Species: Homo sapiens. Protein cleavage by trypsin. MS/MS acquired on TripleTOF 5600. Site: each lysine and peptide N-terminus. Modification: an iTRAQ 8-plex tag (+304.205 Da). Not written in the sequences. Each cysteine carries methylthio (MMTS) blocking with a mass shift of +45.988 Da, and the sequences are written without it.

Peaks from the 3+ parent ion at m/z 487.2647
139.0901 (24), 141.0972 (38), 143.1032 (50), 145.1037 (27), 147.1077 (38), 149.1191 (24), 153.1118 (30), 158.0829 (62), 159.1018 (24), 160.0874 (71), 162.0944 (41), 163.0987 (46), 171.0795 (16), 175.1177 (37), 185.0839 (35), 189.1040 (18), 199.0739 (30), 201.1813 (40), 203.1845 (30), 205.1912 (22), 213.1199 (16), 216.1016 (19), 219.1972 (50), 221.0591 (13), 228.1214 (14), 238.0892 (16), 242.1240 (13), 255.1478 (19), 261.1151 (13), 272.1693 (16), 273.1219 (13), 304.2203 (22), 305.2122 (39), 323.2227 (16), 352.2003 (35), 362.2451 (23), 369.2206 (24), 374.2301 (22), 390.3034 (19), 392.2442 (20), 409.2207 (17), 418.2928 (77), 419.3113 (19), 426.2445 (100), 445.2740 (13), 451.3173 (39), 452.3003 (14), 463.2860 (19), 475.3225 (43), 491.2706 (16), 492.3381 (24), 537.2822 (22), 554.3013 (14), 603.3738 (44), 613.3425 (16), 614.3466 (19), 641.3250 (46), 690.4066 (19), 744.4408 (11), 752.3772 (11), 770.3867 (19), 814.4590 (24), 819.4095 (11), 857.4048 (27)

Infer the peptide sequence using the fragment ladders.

Converting the precursor at m/z 487.2647 (3+) to neutral mass gives 1458.772 Da.

y series from the C-terminal end, starting value H2O + H+ (19.018):
y1 175.1177: +156.0999 = R
y2 272.1693: +97.0516 = P
y3 369.2206: +97.0513 = P
y4 426.2445: +57.0239 = G
y5 554.3013: +128.0568 = Q
y6 641.3250: +87.0237 = S
y7 770.3867: +129.0617 = E
y8 857.4048: +87.0181 = S
Intact peptide (MH+) less the final y ion: 602.37 = residues left unassigned

b ladder as read from the N-terminus, with a proton (1.007) as the base:
b1 418.2928: +417.2855 = L/I with the terminal +304.21
b2 475.3225: +57.0297 = G
b3 603.3738: +128.0513 = Q
b4 690.4066: +87.0328 = S

Match = LGQSESQGPPR, mass (calc.) = 1458.773 Da. The mass differences alone cannot distinguish L from I.

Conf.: 0.99
Marked peaks:
y4: 426.2445
b1: 418.2928
y6: 641.3250
b3: 603.3738
b2: 475.3225
whole tag: 305.2122
y1: 175.1177
y3-NH3: 352.2003
y8: 857.4048
y3: 369.2206
y5-NH3: 537.2822
y7: 770.3867
y2-NH3: 255.1478
a1: 390.3034
b4: 690.4066
y4-NH3: 409.2207
y2: 272.1693
y5: 554.3013
y7-H2O: 752.3772